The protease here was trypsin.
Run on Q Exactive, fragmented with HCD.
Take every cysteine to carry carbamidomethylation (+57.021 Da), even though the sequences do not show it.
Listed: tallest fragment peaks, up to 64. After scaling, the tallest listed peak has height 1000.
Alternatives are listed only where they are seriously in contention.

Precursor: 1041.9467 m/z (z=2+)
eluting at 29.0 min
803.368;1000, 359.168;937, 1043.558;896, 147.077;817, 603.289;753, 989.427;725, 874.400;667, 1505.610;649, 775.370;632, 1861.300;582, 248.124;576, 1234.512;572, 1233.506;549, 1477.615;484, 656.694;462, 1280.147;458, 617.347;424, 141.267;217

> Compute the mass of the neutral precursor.
The m/z less the proton mass (1.00728), all multiplied by 2, is 2081.879 Da.

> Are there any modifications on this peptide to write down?
Nope.

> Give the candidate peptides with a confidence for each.
SRDPFAEADEDSGQTTQTQ (near certain, 99%)

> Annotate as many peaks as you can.
y1 (147.08) | y2 (248.12) | b3 (359.17) | b5 (603.29) | a7 (775.37) | b7 (803.37) | b8 (874.40) | b9 (989.43) | b11 (1233.51) | b11 isotope (1234.51) | a14 (1477.62) | b14 (1505.61)

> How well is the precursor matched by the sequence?
The m/z calculates to 1041.9460, so the error is +0.7 ppm.